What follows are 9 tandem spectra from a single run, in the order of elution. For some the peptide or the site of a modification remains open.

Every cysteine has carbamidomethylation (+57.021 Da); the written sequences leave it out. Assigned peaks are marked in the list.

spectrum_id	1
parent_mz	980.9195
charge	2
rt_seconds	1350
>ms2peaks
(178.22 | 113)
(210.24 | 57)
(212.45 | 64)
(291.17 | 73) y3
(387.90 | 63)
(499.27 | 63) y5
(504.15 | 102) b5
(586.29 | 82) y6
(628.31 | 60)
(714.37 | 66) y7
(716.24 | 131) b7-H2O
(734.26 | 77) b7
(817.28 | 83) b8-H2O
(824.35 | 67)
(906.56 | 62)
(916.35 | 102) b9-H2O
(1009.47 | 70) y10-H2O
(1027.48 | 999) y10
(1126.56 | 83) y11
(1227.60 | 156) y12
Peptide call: TDGDDTETVPSEQSHASGK [90%]
Intensity explained: 81%
Cleavages seen: 8 of 18
Neutral mass: 1959.824 Da

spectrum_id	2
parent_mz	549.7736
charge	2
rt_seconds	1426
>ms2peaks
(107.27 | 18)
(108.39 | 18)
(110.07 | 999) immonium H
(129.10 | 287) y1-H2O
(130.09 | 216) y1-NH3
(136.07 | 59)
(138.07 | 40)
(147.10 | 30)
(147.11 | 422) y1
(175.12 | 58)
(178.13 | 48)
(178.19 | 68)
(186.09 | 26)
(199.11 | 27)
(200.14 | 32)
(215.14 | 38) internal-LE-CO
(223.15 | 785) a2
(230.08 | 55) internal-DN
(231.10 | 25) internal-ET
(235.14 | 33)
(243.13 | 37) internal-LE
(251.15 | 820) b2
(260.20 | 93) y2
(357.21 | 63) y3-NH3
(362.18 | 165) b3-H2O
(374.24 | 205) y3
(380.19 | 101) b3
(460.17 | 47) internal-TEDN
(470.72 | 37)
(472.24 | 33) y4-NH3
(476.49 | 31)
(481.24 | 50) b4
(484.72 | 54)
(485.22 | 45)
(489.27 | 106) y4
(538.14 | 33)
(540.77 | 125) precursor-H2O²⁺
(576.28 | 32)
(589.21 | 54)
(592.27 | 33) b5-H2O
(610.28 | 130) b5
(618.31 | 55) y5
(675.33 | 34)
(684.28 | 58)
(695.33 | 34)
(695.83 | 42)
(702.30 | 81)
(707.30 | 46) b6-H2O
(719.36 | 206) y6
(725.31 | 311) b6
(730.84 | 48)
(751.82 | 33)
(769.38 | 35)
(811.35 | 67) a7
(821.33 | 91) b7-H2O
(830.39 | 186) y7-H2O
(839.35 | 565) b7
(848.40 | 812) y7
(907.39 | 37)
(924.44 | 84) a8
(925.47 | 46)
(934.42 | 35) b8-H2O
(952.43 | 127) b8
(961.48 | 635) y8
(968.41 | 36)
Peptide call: HLETEDNIK [99%]
Intensity explained: 87%
Cleavages seen: 8 of 8
Neutral mass: 1097.533 Da

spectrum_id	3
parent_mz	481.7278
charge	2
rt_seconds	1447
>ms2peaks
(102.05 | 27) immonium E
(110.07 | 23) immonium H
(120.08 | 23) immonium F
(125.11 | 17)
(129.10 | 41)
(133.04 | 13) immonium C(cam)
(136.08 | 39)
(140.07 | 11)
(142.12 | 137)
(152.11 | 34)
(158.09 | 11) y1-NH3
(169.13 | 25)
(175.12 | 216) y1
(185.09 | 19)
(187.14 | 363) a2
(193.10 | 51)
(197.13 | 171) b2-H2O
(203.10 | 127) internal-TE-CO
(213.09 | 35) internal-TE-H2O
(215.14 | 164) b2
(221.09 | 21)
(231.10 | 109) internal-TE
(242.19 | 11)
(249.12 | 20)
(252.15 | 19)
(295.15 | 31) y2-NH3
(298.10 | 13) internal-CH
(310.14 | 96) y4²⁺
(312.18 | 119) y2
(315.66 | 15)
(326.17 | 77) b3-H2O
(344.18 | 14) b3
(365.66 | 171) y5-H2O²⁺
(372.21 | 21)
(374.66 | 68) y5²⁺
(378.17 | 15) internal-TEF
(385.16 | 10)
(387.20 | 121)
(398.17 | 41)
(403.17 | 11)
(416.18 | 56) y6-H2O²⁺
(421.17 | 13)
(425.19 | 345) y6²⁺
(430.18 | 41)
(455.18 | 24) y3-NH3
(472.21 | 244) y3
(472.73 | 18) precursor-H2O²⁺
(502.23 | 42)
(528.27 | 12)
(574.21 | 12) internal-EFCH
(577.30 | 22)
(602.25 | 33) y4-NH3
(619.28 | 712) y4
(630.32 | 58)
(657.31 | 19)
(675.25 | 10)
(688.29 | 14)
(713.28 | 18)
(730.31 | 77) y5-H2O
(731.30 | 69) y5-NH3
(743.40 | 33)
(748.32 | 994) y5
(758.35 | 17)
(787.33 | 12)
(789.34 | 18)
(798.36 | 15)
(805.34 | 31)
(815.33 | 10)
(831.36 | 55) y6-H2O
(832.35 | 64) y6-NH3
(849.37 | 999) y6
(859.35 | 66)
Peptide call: ITEFCHR [99%]
Intensity explained: 83%
Cleavages seen: 6 of 6
Neutral mass: 961.441 Da

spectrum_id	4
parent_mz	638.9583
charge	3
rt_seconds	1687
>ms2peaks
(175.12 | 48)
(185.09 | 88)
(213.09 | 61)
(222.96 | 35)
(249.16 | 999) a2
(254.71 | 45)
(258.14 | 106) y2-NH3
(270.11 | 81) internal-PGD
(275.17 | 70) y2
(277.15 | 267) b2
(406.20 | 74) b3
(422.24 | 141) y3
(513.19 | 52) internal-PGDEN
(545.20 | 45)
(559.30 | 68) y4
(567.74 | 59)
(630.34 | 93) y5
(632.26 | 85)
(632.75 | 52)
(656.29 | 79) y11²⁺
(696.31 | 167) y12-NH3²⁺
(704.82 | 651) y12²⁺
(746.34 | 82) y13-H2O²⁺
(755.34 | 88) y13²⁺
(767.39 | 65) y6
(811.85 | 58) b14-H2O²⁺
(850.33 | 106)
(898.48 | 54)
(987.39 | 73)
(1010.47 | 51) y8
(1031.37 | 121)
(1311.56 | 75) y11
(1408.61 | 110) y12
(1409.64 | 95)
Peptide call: YLETPGDENEHAHFQK [99%]
Intensity explained: 78%
Cleavages seen: 10 of 15
Neutral mass: 1913.853 Da

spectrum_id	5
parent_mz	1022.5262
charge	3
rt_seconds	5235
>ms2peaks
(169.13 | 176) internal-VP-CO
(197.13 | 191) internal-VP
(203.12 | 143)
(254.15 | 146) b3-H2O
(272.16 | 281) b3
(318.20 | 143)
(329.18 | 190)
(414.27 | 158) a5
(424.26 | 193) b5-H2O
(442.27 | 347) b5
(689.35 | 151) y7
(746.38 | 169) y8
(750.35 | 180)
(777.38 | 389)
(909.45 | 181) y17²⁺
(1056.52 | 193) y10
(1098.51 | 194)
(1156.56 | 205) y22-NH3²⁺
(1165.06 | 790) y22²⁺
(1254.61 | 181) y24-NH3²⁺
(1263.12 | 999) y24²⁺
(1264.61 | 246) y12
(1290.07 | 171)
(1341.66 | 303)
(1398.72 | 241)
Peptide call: SAILGVPVPEGLDKGDRPHAYFGPEASASK [90%]
Intensity explained: 70%
Cleavages seen: 9 of 29
Neutral mass: 3064.557 Da

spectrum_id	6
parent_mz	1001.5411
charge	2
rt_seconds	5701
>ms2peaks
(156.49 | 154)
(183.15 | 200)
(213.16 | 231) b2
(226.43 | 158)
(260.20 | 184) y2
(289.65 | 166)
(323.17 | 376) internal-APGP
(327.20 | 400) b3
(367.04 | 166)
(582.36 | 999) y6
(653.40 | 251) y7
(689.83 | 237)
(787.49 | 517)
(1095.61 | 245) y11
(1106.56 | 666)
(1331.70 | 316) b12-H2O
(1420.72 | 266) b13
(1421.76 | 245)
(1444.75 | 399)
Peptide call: VINICAHVLDDVAPGPAIK [90%]
Intensity explained: 53%
Cleavages seen: 6 of 18
Neutral mass: 2001.068 Da

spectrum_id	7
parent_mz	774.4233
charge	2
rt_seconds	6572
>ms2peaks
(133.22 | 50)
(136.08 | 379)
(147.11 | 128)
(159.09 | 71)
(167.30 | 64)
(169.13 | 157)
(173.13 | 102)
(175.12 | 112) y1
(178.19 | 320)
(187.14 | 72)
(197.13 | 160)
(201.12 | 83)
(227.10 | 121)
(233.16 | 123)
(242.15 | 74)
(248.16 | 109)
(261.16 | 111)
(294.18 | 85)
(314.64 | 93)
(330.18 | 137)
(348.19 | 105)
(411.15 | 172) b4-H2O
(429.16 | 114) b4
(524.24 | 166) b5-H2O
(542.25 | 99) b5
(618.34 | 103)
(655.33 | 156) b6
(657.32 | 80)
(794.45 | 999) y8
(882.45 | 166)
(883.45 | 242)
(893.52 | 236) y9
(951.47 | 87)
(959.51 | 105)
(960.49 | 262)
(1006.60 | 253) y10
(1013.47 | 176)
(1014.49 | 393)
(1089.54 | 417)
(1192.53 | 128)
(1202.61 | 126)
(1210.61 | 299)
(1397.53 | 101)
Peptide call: DPESLLVPAPLSGPR [90%]
Intensity explained: 31%
Cleavages seen: 5 of 14
Neutral mass: 1546.832 Da

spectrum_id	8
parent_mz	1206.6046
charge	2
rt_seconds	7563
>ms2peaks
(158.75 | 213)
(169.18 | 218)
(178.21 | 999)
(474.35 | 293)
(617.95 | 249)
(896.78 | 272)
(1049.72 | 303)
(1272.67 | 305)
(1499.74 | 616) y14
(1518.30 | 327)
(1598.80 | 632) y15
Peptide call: QADCILIVGLGDQEPTVGELER [60%]
Neutral mass: 2411.195 Da

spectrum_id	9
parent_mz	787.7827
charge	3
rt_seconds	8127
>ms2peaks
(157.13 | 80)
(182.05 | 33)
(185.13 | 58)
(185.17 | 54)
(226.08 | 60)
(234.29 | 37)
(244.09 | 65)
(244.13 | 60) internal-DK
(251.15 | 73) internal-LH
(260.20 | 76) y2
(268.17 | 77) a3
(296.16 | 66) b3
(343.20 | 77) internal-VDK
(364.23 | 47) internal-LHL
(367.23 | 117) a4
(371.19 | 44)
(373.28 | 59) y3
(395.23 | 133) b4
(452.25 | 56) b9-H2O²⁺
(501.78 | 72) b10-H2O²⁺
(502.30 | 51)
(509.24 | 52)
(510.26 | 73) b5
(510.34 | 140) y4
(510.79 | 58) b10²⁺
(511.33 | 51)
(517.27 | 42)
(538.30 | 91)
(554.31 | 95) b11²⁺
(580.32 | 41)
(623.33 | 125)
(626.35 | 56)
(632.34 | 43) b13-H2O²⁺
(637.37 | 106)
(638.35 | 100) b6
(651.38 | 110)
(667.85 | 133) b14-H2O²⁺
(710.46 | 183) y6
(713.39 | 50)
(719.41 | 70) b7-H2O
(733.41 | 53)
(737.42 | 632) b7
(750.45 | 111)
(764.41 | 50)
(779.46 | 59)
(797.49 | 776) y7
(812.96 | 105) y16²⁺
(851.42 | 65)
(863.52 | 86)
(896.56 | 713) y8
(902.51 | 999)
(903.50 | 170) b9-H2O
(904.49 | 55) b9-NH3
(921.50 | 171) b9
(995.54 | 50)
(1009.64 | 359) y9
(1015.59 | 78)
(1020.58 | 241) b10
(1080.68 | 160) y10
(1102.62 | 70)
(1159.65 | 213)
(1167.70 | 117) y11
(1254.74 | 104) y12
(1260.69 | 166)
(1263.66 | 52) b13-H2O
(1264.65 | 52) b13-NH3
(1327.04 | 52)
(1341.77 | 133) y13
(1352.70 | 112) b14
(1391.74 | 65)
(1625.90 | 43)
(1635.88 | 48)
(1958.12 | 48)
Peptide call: [Gln->pyro-Glu]-QAIVDKVPSVSSSALVSSLHLLK [99%]
Intensity explained: 62%
Cleavages seen: 17 of 22
Neutral mass: 2360.326 Da
Another precursor seems to contribute: ALMTGSLPGFVDVIR/2 at m/z 788.43, with b2 185.13 | y4 502.30 | y8 902.51 | y9 1015.59 | y10 1102.62 | y11 1159.65 | y12 1260.69

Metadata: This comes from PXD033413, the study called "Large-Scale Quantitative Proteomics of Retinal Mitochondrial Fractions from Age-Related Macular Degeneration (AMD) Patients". The origin of the sample is Homo sapiens. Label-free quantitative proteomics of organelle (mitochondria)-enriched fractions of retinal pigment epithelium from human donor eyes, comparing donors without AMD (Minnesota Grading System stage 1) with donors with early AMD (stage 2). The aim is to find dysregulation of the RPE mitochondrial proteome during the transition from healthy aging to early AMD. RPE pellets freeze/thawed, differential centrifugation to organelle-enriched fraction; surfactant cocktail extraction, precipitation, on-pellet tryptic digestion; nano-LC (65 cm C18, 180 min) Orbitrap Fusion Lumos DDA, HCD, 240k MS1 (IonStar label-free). Sample details: material: retinal pigment epithelium, organelle-enriched fraction; clinical group: early AMD (Minnesota Grading System stage 2). Proteolysis was carried out with trypsin. These spectra were measured on Orbitrap Fusion Lumos.